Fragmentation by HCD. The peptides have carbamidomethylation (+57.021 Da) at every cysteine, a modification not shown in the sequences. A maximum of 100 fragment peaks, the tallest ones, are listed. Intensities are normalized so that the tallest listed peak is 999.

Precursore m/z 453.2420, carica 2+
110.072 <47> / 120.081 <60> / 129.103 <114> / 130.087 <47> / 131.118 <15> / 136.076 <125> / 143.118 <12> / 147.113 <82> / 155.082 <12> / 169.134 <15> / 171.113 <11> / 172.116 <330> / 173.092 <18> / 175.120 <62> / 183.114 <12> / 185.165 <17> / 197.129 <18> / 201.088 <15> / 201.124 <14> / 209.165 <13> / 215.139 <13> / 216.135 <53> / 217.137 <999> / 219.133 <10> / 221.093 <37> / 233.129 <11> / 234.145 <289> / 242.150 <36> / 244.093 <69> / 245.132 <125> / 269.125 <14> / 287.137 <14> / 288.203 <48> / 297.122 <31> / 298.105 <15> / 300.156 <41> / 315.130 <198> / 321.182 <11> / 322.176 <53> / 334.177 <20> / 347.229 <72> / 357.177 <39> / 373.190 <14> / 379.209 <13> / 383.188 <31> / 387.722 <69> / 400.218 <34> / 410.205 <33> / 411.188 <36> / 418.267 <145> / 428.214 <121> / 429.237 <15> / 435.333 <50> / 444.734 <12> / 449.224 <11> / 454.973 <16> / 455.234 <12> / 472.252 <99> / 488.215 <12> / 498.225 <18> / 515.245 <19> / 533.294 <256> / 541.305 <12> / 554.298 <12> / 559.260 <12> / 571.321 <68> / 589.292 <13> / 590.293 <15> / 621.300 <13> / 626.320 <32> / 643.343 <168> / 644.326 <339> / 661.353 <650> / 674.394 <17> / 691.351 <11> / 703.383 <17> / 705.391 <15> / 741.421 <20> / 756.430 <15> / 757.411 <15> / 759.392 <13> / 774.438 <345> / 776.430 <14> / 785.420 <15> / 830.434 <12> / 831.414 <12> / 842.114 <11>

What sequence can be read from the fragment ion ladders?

The neutral mass calculated from the precursor m/z 453.2420 and charge 2+ is 904.469 Da.

The y series goes from the C-terminus, and its starting value is water plus a proton (19.018):
y1 147.113: +128.095 = K
y2 234.145: +87.032 = S
y3 347.229: +113.084 = L/I
y4 418.267: +71.038 = A
y5 533.294: +115.027 = D
y6 661.353: +128.059 = Q
y7 774.438: +113.085 = L/I
Subtracting the last y ion from MH+: 131.04 = M

The b series is read from the N-terminus and starts from a proton (1.007):
b2 245.132: +244.125 = maybe F + P, or L/I + M; order not shown
b3 373.190: +128.058 = Q
b4 488.215: +115.025 = D
b5 559.260: +71.045 = A
Last b ion to whole peptide (MH+, less water): 328.21 = a gap that this step does not resolve

The matched sequence, MLQDAISK, has a theoretical mass of 904.469 Da. Note that the steps do not separate L from I.

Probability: 99%
Peak assignments:
- 147.11: y1
- 234.15: y2
- 347.23: y3
- 418.27: y4
- 533.29: y5
- 661.35: y6
- 774.44: y7
- 387.72: y7^2
- 245.13: b2
- 373.19: b3
- 488.22: b4
- 559.26: b5
- 129.10: y1-H2O
- 130.09: y1-NH3
- 216.14: y2-H2O
- 201.12: y4-NH3^2
- 643.34: y6-H2O
- 644.33: y6-NH3
- 322.18: y6-H2O^2
- 756.43: y7-H2O
- 757.41: y7-NH3
- 379.21: y7-NH3^2
- 217.14: a2
- 242.15: internal LQ
- 244.09: internal QD
- 300.16: internal DAI
- 315.13: internal QDA
- 357.18: internal LQD
- 428.21: internal LQDA